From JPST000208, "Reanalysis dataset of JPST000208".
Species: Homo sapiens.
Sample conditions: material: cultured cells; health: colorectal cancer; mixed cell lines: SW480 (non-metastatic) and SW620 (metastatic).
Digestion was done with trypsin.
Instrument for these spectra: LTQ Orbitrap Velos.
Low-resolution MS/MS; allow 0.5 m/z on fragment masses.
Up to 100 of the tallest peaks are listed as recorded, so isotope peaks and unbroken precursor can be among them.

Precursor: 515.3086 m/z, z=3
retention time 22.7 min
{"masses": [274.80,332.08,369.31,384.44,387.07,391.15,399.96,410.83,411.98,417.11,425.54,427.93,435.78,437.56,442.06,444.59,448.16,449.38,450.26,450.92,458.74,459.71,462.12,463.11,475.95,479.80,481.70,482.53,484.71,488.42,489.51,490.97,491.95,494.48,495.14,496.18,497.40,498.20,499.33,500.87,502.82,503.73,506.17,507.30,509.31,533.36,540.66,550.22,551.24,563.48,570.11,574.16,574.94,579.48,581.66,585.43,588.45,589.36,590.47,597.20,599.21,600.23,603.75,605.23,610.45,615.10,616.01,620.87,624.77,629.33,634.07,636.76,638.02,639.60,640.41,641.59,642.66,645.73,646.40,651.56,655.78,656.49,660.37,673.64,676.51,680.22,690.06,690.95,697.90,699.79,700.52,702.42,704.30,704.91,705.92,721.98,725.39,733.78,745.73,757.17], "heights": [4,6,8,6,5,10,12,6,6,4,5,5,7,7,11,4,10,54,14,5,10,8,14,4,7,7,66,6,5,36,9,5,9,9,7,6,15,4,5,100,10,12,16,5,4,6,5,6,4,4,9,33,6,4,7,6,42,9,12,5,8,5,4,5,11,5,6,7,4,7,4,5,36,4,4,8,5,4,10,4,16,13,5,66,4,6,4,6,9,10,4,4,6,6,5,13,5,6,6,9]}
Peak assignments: 369.31 b4, 442.06 y8^2+, 449.38 y12^3+, 481.70 y13^3+, 497.40 b9-18^2+, 506.17 b5 or b9^2+, 533.36 y5, 588.45 y10^2+, 590.47 b11-18^2+, 638.02 y11^2+, 646.40 y6, 655.78 b12^2+, 673.64 y12^2+, 699.79 b13^2+, 721.98 y13^2+
Match: TPAVHRHVLSVLSK
Estimated confidence: very high, 99%
Modified residues: none
Monoisotopic mass: 1542.8994 Da
Mass error: +2.9 ppm
Explained intensity: 36%
Backbone bonds with an ion: 9 of 13
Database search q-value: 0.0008
Protein match: Glutathione synthetase (GSS, P48637)
Species: Homo sapiens
Precursor neutral mass: 1542.904 Da
Order taken from the database: H5-R6, H7-V8, S10-L12